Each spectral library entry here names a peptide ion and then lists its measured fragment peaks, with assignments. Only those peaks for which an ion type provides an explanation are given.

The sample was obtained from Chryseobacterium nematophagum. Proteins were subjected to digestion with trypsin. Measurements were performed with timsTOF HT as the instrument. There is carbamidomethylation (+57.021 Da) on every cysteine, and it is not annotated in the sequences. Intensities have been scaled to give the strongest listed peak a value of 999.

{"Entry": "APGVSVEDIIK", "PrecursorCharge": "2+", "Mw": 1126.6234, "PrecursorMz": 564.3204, "peakList": {"226.117": [33, "b3"], "254.149": [24, "int. PGV"], "260.195": [60, "y2"], "297.193": [94, "a4"], "316.149": [18, "int. SVE"], "325.188": [70, "b4"], "341.181": [30, "int. PGVS"], "344.147": [35, "int. VED"], "358.161": [41, "int. EDI"], "373.284": [83, "y3"], "394.207": [26, "b5-H2O"], "412.223": [14, "b5"], "431.179": [207, "int. SVED"], "440.252": [18, "int. PGVSV"], "457.232": [61, "int. VEDI"], "471.246": [17, "int. EDII"], "488.308": [130, "y4"], "519.795": [24, "y10-H2O++"], "569.294": [84, "int. PGVSVE"], "599.334": [18, "y5-H2O"], "617.351": [193, "y5"], "716.418": [141, "y6"], "737.350": [14, "b8-H2O"], "755.359": [124, "b8"], "785.443": [45, "y7-H2O"], "803.451": [999, "y7"], "868.444": [72, "b9"], "902.521": [166, "y8"], "941.532": [19, "y9-H2O"], "959.542": [851, "y9"], "1039.576": [32, "y10-NH3"], "1056.596": [910, "y10"]}}
Match probability: 0.99